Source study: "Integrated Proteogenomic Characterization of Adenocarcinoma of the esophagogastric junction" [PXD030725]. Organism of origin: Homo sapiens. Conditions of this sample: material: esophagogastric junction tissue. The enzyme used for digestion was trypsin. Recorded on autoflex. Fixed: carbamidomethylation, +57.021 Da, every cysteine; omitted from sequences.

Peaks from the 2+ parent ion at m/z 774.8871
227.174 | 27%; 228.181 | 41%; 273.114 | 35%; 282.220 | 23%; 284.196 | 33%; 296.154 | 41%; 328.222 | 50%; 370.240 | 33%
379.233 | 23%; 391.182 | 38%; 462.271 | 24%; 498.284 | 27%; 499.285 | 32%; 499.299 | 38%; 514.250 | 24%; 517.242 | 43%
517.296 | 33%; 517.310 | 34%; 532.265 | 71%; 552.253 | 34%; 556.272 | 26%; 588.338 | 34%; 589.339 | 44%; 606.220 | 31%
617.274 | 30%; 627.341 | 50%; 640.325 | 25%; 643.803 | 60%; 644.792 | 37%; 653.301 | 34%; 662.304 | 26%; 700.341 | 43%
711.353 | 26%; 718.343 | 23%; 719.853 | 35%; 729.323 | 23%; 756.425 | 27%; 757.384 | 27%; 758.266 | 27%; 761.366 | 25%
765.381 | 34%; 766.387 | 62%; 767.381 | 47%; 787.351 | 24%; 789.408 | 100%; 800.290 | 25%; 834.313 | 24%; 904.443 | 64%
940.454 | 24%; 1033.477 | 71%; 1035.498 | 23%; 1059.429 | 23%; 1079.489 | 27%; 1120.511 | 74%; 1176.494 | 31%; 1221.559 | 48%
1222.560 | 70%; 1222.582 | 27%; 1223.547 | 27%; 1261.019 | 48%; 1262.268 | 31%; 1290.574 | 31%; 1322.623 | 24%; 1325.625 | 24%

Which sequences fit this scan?
ILTTSEDSNAQEIK
Posterior probability: 0.99

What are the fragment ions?
y4 at 517.30, y5 at 588.34, y7 at 789.41, y8 at 904.44, y9 at 1033.48, y9²⁺ at 517.24, y10 at 1120.51, y11 at 1221.56, y13²⁺ at 718.34, b2 at 227.17, b3 at 328.22, y4-H2O at 499.29, y10-NH3²⁺ at 552.25, y12-NH3²⁺ at 653.30, b5-H2O at 498.28, b6-H2O at 627.34, precursor-NH3²⁺ at 766.39, y11 M+1 at 1222.56

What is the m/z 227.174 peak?
The signal at m/z 227.174 corresponds to b2, namely the first 2 residues (IL), charge 1+.

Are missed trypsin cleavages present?
Missed sites: 0.